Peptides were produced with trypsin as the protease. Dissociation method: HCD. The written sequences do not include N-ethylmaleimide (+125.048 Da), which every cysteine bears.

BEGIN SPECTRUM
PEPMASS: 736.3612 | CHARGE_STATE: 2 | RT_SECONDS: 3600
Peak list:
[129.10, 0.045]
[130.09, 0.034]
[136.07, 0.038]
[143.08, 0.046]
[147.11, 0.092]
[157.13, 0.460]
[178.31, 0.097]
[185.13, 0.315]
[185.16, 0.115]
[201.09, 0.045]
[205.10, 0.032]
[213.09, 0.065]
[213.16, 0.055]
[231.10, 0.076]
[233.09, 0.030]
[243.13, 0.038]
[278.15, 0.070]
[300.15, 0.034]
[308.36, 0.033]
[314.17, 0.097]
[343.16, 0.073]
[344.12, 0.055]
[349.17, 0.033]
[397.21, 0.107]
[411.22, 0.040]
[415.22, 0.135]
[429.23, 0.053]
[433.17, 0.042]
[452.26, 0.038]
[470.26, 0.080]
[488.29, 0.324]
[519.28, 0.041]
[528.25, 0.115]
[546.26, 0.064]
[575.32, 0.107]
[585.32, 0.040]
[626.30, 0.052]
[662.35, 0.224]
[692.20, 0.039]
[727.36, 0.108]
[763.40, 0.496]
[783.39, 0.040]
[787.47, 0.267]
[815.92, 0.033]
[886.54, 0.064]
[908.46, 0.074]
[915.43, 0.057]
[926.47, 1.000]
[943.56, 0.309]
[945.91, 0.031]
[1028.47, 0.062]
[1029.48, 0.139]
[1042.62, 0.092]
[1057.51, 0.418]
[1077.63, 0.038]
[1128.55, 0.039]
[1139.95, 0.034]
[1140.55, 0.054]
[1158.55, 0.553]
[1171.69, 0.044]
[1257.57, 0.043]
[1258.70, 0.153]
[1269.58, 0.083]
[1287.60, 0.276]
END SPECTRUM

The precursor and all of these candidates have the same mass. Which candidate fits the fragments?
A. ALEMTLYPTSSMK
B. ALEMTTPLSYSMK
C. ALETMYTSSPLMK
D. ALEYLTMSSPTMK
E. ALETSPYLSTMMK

Answer: C
In terms of matched b and y ions, the counts are 8 for A, 9 for B, 14 for C, 6 for D and 8 for E.

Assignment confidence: 99%
Fragment assignments:
- 129.10: y1-H2O
- 130.09: y1-NH3
- 136.07: immonium Y
- 147.11: y1
- 157.13: a2
- 185.13: b2
- 205.10: int TM-CO
- 213.09: int ET-H2O
- 231.10: int ET
- 233.09: int TM
- 243.13: int LE
- 278.15: y2
- 314.17: b3
- 397.21: b4-H2O
- 415.22: b4
- 488.29: y4
- 528.25: b5-H2O
- 546.26: b5
- 575.32: y5
- 662.35: y6
- 727.36: p-H2O^2
- 763.40: y7
- 908.46: y8-H2O
- 926.47: y8
- 1057.51: y9
- 1158.55: y10
- 1269.58: y11-H2O
- 1287.60: y11